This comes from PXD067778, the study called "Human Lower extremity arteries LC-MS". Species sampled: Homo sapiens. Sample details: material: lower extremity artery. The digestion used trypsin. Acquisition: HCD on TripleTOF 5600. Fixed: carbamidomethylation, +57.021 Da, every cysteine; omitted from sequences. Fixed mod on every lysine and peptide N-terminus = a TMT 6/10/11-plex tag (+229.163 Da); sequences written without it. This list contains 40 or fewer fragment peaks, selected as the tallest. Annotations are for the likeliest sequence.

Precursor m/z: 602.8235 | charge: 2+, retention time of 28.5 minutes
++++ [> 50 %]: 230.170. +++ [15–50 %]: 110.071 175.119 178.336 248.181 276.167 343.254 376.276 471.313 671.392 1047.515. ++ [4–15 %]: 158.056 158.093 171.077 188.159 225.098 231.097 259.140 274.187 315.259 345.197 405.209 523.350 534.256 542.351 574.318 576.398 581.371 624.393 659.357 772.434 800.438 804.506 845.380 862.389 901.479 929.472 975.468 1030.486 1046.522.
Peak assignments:
175.119 → y1 +R
276.167 → y2 +T
405.209 → y3 +E
534.256 → y4 +E
862.389 → y7 +QAE
343.254 → b1 +L
471.313 → b2 +Q
542.351 → b3 +A
671.392 → b4 +E
800.438 → b5 +E
929.472 → b6 +E
158.093 → y1-NH3
259.140 → y2-NH3
315.259 → a1
901.479 → a6
230.170 → cleaved tag
Assignment: LQAEEETR 99%
Chemical formula: C47[13C]4H86N13[15N]O19
Theoretical neutral mass: 1203.6298 Da
Precursor mass error: +2.2 ppm
Share of listed intensity explained: 53%
Protein match: Synemin (SYNM, O15061)
Residues whose order the peaks leave open: none